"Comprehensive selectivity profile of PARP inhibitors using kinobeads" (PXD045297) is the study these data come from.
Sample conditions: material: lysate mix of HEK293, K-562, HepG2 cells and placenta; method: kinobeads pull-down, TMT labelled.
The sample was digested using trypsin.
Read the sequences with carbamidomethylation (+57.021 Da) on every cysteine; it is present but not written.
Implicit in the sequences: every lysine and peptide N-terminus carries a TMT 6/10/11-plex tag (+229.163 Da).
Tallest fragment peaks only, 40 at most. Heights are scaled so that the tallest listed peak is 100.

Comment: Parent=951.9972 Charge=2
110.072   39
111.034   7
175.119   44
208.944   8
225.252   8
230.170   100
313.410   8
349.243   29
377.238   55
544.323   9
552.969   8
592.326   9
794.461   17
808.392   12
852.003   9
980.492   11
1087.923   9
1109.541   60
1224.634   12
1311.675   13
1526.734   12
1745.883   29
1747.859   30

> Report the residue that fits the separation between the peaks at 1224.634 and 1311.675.
The peaks are 87.041 apart, matching serine (S) with residue mass 87.032.

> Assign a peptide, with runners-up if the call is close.
FTNSETAEHIAQGLR
How sure: very strong
Could also be: -

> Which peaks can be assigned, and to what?
175.119 y1, 544.323 y5, 794.461 y7, 1224.634 y11, 1311.675 y12, 1526.734 y14, 377.238 b1, 592.326 b3, 808.392 b5, 980.492 b7, 1109.541 b8, 349.243 a1, 110.072 immonium H, 230.170 whole tag

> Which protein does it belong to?
Tyrosine-protein kinase BTK (BTK, Q06187), residues 601 to 615.

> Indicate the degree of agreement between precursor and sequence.
The mass error is 0.0 ppm, as the calculated m/z is 951.9972.

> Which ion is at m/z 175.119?
m/z 175.119 is y1: the last residue (R), charge 1+.